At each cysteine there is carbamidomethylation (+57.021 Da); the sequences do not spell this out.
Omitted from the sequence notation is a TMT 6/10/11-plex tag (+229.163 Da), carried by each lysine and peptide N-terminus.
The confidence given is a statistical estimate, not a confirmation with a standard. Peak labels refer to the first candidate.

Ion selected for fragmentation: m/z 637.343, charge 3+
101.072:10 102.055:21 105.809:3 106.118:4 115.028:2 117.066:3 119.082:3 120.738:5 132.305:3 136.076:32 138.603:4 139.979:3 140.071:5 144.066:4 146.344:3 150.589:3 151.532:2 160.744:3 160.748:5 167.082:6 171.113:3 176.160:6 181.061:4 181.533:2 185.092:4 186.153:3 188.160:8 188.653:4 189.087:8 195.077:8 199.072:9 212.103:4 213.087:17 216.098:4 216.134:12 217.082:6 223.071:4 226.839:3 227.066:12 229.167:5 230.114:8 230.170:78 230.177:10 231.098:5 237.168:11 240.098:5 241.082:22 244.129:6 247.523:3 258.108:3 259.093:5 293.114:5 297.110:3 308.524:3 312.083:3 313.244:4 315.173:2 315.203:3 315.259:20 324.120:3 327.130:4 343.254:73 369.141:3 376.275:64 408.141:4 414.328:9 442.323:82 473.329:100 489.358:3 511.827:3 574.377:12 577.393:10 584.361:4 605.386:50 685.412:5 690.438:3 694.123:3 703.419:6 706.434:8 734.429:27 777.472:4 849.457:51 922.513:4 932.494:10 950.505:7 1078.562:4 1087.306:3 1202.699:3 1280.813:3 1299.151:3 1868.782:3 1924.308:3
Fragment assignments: 101.072: imm(Q) | 102.055: imm(E) | 136.076: imm(Y) | 189.087: int DT-CO | 199.072: int DT-H2O | 212.103: int TQ-H2O | 213.087: int ET-H2O | 217.082: int DT | 230.114: int TQ | 230.170: whole tag | 231.098: int ET | 237.168: y2++ | 240.098: int QE-H2O | 241.082: int EE-H2O | 258.108: int QE | 259.093: int EE | 293.114: int YE | 315.259: a1 | 343.254: b1 | 376.275: y1 | 408.141: int YED | 414.328: a2 | 442.323: b2 | 473.329: y2 | 574.377: y3 | 577.393: a3 | 605.386: b3 | 685.412: y4-H2O | 703.419: y4 | 706.434: a4 | 734.429: b4 | 849.457: b5 | 922.513: a6 | 932.494: b6-H2O | 950.505: b6 | 1078.562: b7
Call: LVYEDTQEETPK
Estimated confidence: almost certain, 99%
Mods: only the fixed ones
Intensity explained: 78%
Bond coverage: 11 of 11
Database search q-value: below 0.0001
Order not fixed by the main ion series: none

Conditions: Sample from Drosophila melanogaster. Recorded for this sample: material: whole embryos; time: 3-5 h after egg laying (post-MZT); extract: iPOND streptavidin pull-down of EdU-labelled nascent chromatin; multiplexed conditions: EdU pulse and thymidine chase replicates. Proteins were proteolysed with trypsin. Ions fragmented via HCD.